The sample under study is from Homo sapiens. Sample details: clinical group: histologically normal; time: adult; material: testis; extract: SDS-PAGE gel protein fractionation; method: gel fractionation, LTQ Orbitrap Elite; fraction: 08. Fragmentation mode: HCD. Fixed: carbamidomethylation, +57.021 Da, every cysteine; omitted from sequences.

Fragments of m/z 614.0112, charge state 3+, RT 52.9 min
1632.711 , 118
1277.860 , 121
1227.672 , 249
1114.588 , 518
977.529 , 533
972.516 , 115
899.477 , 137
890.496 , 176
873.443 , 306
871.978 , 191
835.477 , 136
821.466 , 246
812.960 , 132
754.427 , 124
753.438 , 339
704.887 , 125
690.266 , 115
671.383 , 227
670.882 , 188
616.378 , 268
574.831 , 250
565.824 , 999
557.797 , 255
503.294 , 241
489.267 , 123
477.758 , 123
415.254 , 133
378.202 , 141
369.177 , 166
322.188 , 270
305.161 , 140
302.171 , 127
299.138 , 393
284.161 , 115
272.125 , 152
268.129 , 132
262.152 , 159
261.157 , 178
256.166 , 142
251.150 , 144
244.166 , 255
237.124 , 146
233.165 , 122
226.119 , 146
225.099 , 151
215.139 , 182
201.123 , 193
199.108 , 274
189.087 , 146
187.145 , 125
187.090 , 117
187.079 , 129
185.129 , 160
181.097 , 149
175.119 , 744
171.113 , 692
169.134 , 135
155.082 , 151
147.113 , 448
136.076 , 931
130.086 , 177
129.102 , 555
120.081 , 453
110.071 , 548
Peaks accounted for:
- 175.119: y1 +R
- 262.152: y2 +S
- 503.294: y4 +QI
- 616.378: y5 +L
- 753.438: y6 +H
- 890.496: y7 +H
- 977.529: y8 +S
- 489.267: y8^2
- 1114.588: y9 +H
- 557.797: y9^2
- 1227.672: y10 +L
- 670.882: y11^2 +I
- 821.466: y14^2 +STI
- 199.108: b2 +PT
- 181.097: b2-H2O
- 268.129: b3-H2O
- 369.177: b4-H2O
- 171.113: a2
- 284.161: int STI-H2O
- 302.171: int STI
- 415.254: int STII
- 110.071: immonium H
- 671.383: y11^2+i
ID: PTSTIILHSHHLQISR - near certain, 99%
Modifications: none
Intensity explained: 42%
Backbone bonds with an ion: 11 of 15
Protein's organism: Homo sapiens
Residues whose order the peaks leave open: P1-T2, S3-I5, Q13-I14